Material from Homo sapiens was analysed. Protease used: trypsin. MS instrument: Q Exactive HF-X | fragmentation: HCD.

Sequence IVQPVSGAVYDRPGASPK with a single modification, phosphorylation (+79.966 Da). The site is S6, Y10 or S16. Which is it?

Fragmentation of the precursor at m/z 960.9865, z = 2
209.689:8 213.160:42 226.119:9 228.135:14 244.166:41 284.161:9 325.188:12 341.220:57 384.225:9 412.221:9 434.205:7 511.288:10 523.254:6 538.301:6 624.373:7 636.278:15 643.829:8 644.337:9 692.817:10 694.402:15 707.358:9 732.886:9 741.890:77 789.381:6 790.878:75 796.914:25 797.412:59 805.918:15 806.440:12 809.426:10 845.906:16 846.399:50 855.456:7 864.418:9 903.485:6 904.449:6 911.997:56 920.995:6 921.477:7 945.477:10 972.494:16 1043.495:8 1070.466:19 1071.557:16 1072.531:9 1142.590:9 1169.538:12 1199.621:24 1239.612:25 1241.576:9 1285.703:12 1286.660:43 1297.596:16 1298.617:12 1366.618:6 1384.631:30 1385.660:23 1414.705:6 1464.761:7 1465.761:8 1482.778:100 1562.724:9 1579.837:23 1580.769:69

Evidence: y6 at 636.278 and b12 at 1285.703. Fits S16. Does not fit Y10. Ion(s) y6 at 636.278, y9 at 1070.466 and y12 at 1297.596: match for S16, no match for S6. The modification lies on S16, hence IVQPVSGAVYDRPGAS(+79.97)PK.

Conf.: 0.99
Marked peaks:
ion	m/z
y2	244.166
y6	636.278
y9	1070.466
y10	1169.538
y12	1297.596
y13	1384.631
y13^2	692.817
y15^2	790.878
y17^2	904.449
b2	213.160
b3	341.220
b6	624.373
b12	1285.703
y4-H3PO4	384.225
y6-H3PO4	538.301
y7-H3PO4	694.402
y8-H3PO4	809.426
y9-H3PO4	972.494
y10-H3PO4	1071.557
y11-H3PO4	1142.590
y12-H3PO4	1199.621
y13-H3PO4	1286.660
y13-H2O	1366.618
y13-H3PO4^2	643.829
y15-H3PO4	1482.778
y15-H3PO4^2	741.890
y16-H3PO4^2	805.918
y16-H2O^2	845.906
y16-NH3^2	846.399
y17-H3PO4^2	855.456
b16-H3PO4	1579.837
parent-H3PO4^2	911.997
int QP	226.119
int VQ	228.135
int PVS	284.161
int VQP	325.188
int QPVS	412.221
int PVSGAV	511.288